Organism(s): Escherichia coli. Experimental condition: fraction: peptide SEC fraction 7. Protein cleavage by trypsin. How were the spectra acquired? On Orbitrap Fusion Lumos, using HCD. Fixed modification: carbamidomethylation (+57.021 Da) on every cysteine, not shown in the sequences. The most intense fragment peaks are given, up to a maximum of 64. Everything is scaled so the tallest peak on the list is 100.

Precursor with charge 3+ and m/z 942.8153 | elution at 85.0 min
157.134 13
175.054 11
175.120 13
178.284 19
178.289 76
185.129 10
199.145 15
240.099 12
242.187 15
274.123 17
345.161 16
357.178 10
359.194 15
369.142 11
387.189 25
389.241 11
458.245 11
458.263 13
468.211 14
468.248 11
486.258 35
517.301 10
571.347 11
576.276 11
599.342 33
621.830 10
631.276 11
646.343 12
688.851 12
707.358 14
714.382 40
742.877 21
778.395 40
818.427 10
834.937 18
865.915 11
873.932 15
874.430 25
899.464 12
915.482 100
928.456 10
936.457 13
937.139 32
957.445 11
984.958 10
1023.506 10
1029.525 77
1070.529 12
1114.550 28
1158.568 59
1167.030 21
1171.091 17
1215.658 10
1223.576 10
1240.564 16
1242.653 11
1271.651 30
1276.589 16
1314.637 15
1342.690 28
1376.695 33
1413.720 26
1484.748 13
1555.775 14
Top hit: GTDIVLGGSWQAEVAALENPTAEQIEK (very strong, 99%)
Elemental formula: C123H196N32O44
Monoisotopic mass: 2825.4083 Da
Share of listed intensity explained: 53%
Bond coverage: 15 of 26
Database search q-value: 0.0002
Observed mass: 2825.424 Da
Interpreted peaks:
157.134 → internal AL-CO
185.129 → internal AL
357.178 → internal LEN
359.194 → y_6(2+)
387.189 → b_4
389.241 → y_3
458.245 → y_8(2+)
458.263 → a_5
468.248 → b_5-H2O
486.258 → b_5
517.301 → y_4
571.347 → a_6
599.342 → b_6
646.343 → y_5
818.427 → y_7
915.482 → y_8
937.139 → prec-NH3(3+)
1029.525 → y_9
1114.550 → b_11
1158.568 → y_10
1171.091 → y_22(2+)
1271.651 → y_11
1314.637 → b_13
1342.690 → y_12
1376.695 → y_26-NH3(2+)
1413.720 → prec(2+)
1484.748 → b_15
1555.775 → b_16